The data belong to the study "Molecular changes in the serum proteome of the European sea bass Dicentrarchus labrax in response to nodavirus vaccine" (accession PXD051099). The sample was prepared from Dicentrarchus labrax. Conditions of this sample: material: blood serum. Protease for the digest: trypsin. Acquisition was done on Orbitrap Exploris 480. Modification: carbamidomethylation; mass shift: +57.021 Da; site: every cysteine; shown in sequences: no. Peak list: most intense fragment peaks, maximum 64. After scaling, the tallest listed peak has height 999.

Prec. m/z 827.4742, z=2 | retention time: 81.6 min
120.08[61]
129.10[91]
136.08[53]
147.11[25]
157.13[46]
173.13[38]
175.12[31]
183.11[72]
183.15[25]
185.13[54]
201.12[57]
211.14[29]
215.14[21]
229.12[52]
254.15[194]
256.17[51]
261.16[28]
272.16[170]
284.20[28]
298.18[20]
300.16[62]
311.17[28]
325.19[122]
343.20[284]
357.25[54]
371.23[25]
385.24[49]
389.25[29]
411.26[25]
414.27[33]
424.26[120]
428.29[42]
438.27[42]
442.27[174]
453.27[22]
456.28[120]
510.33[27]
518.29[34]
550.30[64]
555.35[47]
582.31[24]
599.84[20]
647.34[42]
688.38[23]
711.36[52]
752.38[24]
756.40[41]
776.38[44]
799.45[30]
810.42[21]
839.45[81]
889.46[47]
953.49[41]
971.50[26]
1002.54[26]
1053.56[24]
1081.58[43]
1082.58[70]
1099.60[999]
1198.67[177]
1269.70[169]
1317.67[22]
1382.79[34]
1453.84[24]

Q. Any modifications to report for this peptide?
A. No modifications to list.

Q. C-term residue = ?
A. K = lysine.

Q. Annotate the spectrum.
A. y(1) +K at 147.11, y(2) +N at 261.16, y(3) +K at 389.25, y(4) +E at 518.29, y(5) +E at 647.34, y(6) +E at 776.38, y(7) +L at 889.46, y(8) +L at 1002.54, y(9) +P at 1099.60, y(9)(2+) at 550.30, y(10) +V at 1198.67, y(10)(2+) at 599.84, y(11) +A at 1269.70, y(12) +L at 1382.79, y(13) +A at 1453.84, b(2) +IS at 201.12, b(3) +A at 272.16, b(4) +L at 385.24, b(5) +A at 456.28, b(6) +V at 555.35, y(1)-18 at 129.10, y(9)-18 at 1081.58, y(9)-17 at 1082.58, b(2)-18 at 183.11, b(3)-18 at 254.15, b(5)-18 at 438.27, a(2) at 173.13, a(4) at 357.25, a(5) at 428.29, int AL-28 at 157.13, int PL-28 at 183.15, int AL at 185.13, int PL at 211.14, int ALA at 256.17, int LAV at 284.20, int SALA at 343.20, int PLLE at 453.27, int PLLEE at 582.31, int PLLEEE at 711.36

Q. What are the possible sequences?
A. ISALAVPLLEEEKNK 0.99

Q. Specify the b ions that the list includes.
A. b2, b3, b4, b5 and b6.